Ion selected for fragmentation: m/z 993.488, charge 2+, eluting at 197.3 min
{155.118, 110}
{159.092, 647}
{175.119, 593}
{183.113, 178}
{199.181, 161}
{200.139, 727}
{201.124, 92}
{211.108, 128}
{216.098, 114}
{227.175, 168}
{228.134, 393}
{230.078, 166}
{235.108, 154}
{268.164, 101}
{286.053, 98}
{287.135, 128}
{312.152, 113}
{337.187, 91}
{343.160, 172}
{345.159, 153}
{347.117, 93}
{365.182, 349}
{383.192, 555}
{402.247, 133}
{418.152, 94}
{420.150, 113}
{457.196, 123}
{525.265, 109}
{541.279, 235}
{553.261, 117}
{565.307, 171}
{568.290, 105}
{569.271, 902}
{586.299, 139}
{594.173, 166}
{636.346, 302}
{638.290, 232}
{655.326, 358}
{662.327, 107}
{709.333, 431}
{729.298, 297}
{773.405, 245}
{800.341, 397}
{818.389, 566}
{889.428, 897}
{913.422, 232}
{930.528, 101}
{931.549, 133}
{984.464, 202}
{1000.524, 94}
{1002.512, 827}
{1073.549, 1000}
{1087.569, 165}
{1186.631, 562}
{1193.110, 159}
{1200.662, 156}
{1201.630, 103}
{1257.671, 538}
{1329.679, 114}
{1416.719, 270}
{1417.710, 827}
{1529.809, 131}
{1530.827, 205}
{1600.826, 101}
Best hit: (-17.03)-QLSAWC(+57.02)ALALAYSQQHR
Est. probability: 99%
Molecular formula: C88H132N26O25S; Calculated monoisotopic mass: 1984.9578 Da; Matched intensity: 63%; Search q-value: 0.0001; Protein match: Vacuolar protein-sorting-associated protein 25 (VPS25, A0A674GLY9)
Annotation: immonium W at 159.09, y1 at 175.12, int LS-H2O at 183.11, int LS at 201.12, int SQ at 216.10, int AY at 235.11, b3 at 312.15, int SAW at 345.16, int WC(+57.02) at 347.12, b4-H2O at 365.18, b4 at 383.19, int AWC(+57.02) at 418.15, a5 at 541.28, y4 at 568.29, b5 at 569.27, y5 at 655.33, b6 at 729.30, b7 at 800.34, y6 at 818.39, y7 at 889.43, b8 at 913.42, b9 at 984.46, y8 at 1002.51, y9 at 1073.55, y10 at 1186.63, y11 at 1257.67, y12 at 1417.71

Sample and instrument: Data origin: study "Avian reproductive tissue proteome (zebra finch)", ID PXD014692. The sample was sourced from Taeniopygia guttata. The sample: run type: fraction series; extract: RIPA buffer protein extract, SDS-PAGE in-gel tryptic digest. Digestion: trypsin. Acquired on Q Exactive with HCD.